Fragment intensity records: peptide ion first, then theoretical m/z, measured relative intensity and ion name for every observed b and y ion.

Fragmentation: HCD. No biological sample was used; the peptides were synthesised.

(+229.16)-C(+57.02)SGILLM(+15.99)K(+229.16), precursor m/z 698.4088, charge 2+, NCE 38
647.338 ... 100 "b4",
760.422 ... 85 "b5",
390.201 ... 68 "b1",
376.276 ... 61 "y1",
534.254 ... 60 "b3",
873.507 ... 42 "b6",
477.233 ... 25 "b2",
523.311 ... 8 "y2",
636.395 ... 7 "y3",
749.479 ... 5 "y4",
919.585 ... 2 "y6",
1006.617 ... 2 "y7",
1020.542 ... 1 "b7"

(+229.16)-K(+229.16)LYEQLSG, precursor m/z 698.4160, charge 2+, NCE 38
560.842 ... 100 "b5²⁺",
496.813 ... 54 "b4²⁺",
617.384 ... 22 "b6²⁺",
587.428 ... 8 "b1",
660.900 ... 8 "b7²⁺",
163.071 ... 6 "y2",
992.618 ... 6 "b4",
1120.677 ... 5 "b5",
700.512 ... 4 "b2",
863.576 ... 3 "b3",
276.155 ... 1 "y3"

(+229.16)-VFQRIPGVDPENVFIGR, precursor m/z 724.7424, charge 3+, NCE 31
621.364 ... 100 "b9²⁺",
931.500 ... 44 "y8",
380.737 ... 7 "b4²⁺",
914.501 ... 5 "b14²⁺",
791.433 ... 4 "b12²⁺",
840.967 ... 4 "b13²⁺",
175.119 ... 3 "y1",
329.239 ... 3 "b1",
437.279 ... 3 "b5²⁺",
650.338 ... 3 "y12²⁺",
705.404 ... 3 "y6",
734.411 ... 3 "b11²⁺",
922.494 ... 3 "y16²⁺",
1299.669 ... 3 "y12",
466.253 ... 2 "y8²⁺",
563.850 ... 2 "b8²⁺",
1046.526 ... 2 "y9",
476.307 ... 1 "b2",
492.293 ... 1 "y4",
971.043 ... 1 "b15²⁺",
999.554 ... 1 "b16²⁺"

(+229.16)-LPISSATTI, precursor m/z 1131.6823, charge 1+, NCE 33
343.254 ... 100 "b1",
553.391 ... 30 "b3",
798.492 ... 23 "b6",
727.455 ... 22 "b5",
640.423 ... 21 "b4",
789.435 ... 21 "y8",
899.540 ... 18 "b7",
440.307 ... 14 "b2",
1000.588 ... 9 "b8",
233.150 ... 2 "y2",
334.197 ... 2 "y3",
579.298 ... 1 "y6"

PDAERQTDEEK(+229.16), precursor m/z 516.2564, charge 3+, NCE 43
725.355 ... 100 "y10²⁺",
667.841 ... 70 "y9²⁺",
376.276 ... 61 "y1",
634.361 ... 44 "y3",
505.318 ... 41 "y2",
213.087 ... 30 "b2",
749.388 ... 26 "y4",
567.801 ... 19 "y7²⁺",
850.436 ... 16 "y5",
632.323 ... 13 "y8²⁺",
978.494 ... 7 "y6",
284.124 ... 6 "b3",
913.401 ... 6 "b8",
569.268 ... 5 "b5",
457.204 ... 4 "b8²⁺"

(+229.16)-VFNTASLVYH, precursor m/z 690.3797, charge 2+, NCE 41
156.077 ... 100 "y1",
849.467 ... 62 "b6",
762.435 ... 31 "b5",
691.398 ... 30 "b4",
329.239 ... 21 "b1",
590.350 ... 21 "b3",
319.140 ... 19 "y2",
476.307 ... 15 "b2",
962.551 ... 15 "b7",
418.208 ... 3 "y3",
1061.619 ... 3 "b8"

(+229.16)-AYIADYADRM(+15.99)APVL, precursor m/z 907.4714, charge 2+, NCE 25
841.924 ... 100 "b13²⁺",
763.419 ... 96 "b5",
1051.524 ... 62 "y9",
1112.546 ... 58 "b8",
702.397 ... 54 "y6",
577.355 ... 40 "b3",
301.207 ... 31 "b1",
328.223 ... 31 "y3",
743.864 ... 31 "b11²⁺",
464.271 ... 25 "b2",
1237.588 ... 19 "y11",
648.392 ... 16 "b4",
926.482 ... 15 "b6",
634.827 ... 14 "b9²⁺",
792.390 ... 13 "b12²⁺",
1166.551 ... 12 "y10",
708.345 ... 11 "b10²⁺",
1513.736 ... 11 "y13",
1350.672 ... 10 "y12",
1486.720 ... 10 "b11",
888.461 ... 8 "y8",
997.519 ... 7 "b7",
817.424 ... 6 "y7"

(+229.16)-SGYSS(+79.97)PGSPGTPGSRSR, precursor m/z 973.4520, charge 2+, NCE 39
537.287 ... 100 "b3",
624.319 ... 58 "b4",
374.224 ... 54 "b2",
914.480 ... 46 "y9",
317.202 ... 42 "b1",
1155.587 ... 42 "y12",
659.358 ... 40 "y6",
175.119 ... 32 "y1",
262.151 ... 23 "y2",
578.297 ... 15 "y12²⁺",
1001.512 ... 8 "y10",
760.406 ... 7 "y7",
418.252 ... 6 "y3",
505.284 ... 4 "y4",
817.427 ... 4 "y8"

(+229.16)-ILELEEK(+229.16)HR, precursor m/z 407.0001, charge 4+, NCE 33
464.264 ... 100 "y5²⁺",
343.254 ... 70 "b1",
520.806 ... 66 "y6²⁺",
456.338 ... 61 "b2",
585.381 ... 46 "b3",
399.743 ... 40 "y4²⁺",
175.119 ... 20 "y1",
335.222 ... 15 "y3²⁺",
312.178 ... 5 "y2",
698.465 ... 5 "b4",
347.540 ... 3 "y6³⁺",
156.593 ... 2 "y2²⁺"

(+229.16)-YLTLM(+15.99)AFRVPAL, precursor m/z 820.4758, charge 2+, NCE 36
393.234 ... 100 "b1",
506.318 ... 62 "b2",
607.365 ... 62 "b3",
300.192 ... 50 "y3",
621.349 ... 38 "b8²⁺",
720.449 ... 38 "b4",
773.467 ... 38 "y7",
670.884 ... 12 "b9²⁺",
702.430 ... 12 "y6",
867.485 ... 12 "b5"

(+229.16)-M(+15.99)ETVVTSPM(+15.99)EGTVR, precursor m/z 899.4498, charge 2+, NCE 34
432.257 ... 100 "y4",
175.119 ... 64 "y1",
805.433 ... 59 "b5",
892.419 ... 45 "y8",
706.364 ... 44 "b4",
377.206 ... 42 "b1",
993.512 ... 42 "b7",
506.248 ... 33 "b2",
607.296 ... 26 "b3",
906.480 ... 23 "b6",
1092.535 ... 23 "y10",
1191.604 ... 17 "y11",
561.299 ... 15 "y5",
274.187 ... 12 "y2",
1292.651 ... 11 "y12",
1421.694 ... 9 "y13",
375.235 ... 3 "y3"

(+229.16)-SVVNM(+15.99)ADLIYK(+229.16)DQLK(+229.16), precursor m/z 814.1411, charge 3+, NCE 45
317.202 ... 100 "b1",
416.271 ... 84 "b2",
515.339 ... 51 "b3",
376.276 ... 47 "y1",
629.382 ... 39 "b4",
617.418 ... 28 "y3",
489.360 ... 17 "y2",
732.445 ... 15 "y4",
626.887 ... 6 "y6²⁺",
739.971 ... 4 "y8²⁺",
545.355 ... 3 "y5²⁺",
683.429 ... 3 "y7²⁺",
962.481 ... 3 "b7",
1089.703 ... 3 "y5",
1252.767 ... 3 "y6",
776.417 ... 1 "b5",
833.003 ... 1 "y10²⁺"

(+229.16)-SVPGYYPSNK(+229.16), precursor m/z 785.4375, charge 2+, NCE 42
317.202 ... 100 "b1",
674.403 ... 42 "y4",
416.271 ... 37 "b2",
376.276 ... 14 "y1",
490.319 ... 8 "y2",
570.345 ... 8 "b4",
733.408 ... 8 "b5",
1154.604 ... 7 "y8",
577.351 ... 6 "y3",
837.467 ... 6 "y5",
896.472 ... 3 "b6",
1000.530 ... 2 "y6",
513.323 ... 1 "b3",
1057.552 ... 1 "y7"